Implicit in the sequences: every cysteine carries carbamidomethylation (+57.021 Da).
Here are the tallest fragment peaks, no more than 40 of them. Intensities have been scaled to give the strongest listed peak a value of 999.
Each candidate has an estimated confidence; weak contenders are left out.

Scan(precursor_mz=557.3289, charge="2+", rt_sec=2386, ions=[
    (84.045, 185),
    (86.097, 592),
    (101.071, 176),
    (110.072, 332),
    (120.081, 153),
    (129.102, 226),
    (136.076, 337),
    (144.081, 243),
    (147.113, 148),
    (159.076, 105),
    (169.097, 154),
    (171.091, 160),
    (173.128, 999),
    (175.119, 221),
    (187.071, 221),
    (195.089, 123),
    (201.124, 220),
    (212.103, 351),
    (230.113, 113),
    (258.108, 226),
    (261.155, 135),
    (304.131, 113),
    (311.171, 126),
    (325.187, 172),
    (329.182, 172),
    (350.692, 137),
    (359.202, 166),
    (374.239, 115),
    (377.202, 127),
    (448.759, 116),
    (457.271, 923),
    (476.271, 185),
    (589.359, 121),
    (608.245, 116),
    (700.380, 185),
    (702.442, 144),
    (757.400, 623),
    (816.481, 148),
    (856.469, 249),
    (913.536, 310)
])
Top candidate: SIPNLIVTEK
Chance of being right: 99%
PTMs: none
Calculated mass: 1112.6441 Da
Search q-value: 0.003
Species: Psylliodes chrysocephalus
Measured neutral mass: 1112.643 Da
Order not fixed by the main ion series: S1-I2, T8-E9
Matched peaks: {"a2": 173.128, "y8++": 457.271, "imm L/I": 86.097, "internal PN": 212.103, "y8": 913.536, "y1-H2O": 129.102, "b2": 201.124, "imm E-H2O": 84.045, "y4": 476.271, "internal IPN": 325.187, "y1": 147.113, "y7": 816.481, "y6": 702.442, "y3": 377.202, "y5": 589.359, "y8-NH3++": 448.759}

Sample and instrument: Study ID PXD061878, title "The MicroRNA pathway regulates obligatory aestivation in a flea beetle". The sample material stems from Psylliodes chrysocephalus. Experimental condition: material: whole body, adult females (pool of 4). Enzyme: trypsin. MS instrument: Q Exactive | fragmentation: HCD.